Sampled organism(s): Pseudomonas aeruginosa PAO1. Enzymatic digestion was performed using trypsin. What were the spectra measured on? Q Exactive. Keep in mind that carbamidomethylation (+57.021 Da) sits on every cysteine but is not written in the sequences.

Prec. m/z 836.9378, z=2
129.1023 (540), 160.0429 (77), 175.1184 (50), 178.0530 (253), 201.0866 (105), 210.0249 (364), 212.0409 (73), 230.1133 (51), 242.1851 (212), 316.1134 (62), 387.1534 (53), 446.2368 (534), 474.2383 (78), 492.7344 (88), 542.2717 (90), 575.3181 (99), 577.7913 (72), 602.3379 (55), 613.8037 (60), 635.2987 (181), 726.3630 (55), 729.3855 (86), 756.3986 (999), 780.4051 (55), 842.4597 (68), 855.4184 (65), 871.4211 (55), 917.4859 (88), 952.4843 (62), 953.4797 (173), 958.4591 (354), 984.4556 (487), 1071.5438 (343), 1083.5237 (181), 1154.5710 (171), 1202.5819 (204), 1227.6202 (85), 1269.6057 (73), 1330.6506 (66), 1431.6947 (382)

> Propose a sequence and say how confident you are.
LKTQMLSDPNVPSSR, almost certain, 99%

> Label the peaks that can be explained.
y1 175.12
int TQ 230.11
b2 242.19
y4 446.24
int TQML 474.24
b5 602.34
y7 756.40
y14^2+ 780.41
y8 871.42
b8 917.49
y9 958.46
y10 1071.54
y11 1202.58
b11 1227.62
y12 1330.65
y13 1431.69

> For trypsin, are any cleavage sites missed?
Missed cleavages: 1; C-terminal to K2.

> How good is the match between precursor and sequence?
Referenced to the computed m/z of 836.9380, the error is -0.2 ppm.

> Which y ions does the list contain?
y1, y4, y7, y8, y9, y10, y11, y12, y13 and y14.